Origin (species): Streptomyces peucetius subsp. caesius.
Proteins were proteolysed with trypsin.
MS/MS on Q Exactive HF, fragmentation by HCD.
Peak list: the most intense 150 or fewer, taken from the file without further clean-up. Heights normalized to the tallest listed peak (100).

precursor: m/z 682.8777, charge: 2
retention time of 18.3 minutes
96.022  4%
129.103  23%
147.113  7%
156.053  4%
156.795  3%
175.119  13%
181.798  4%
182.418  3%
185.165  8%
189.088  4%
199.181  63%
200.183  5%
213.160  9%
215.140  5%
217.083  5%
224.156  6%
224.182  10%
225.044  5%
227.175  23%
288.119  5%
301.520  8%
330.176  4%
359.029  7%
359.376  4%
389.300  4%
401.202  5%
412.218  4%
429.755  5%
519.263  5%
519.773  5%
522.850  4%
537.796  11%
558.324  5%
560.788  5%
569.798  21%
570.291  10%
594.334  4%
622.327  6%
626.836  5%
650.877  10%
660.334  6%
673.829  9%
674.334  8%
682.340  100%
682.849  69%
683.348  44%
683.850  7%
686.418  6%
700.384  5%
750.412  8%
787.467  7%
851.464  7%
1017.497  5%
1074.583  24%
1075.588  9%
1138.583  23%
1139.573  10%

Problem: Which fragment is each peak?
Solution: y(1)-18 129.103, y(1) 147.113, a(2) 199.181, a(2) 13C 200.183, b(2) 227.175, int TDA 288.119, int ITDA 401.202, y(9)^2 519.263, y(10)-64^2 537.796, y(5)-64 558.324, y(10)-18^2 560.788, y(10)^2 569.798, y(5) 622.327, parent-64^2 650.877, y(6)-64 686.418, y(6) 750.412, y(7)-64 787.467, y(7) 851.464, y(10)-64 1074.583, y(10)-64 13C 1075.588, y(10) 1138.583

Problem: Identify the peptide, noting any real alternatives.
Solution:
1. IITDATKAEM[Oxidation]KK (confidence 99%)

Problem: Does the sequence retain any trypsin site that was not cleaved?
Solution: Cleavage was missed after K7 and K11, for a total of 2.

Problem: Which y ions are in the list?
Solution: y1, y5, y6, y7, y9 and y10.

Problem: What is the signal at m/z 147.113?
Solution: That peak, m/z 147.113, is y(1): the last residue (K), charge 1+.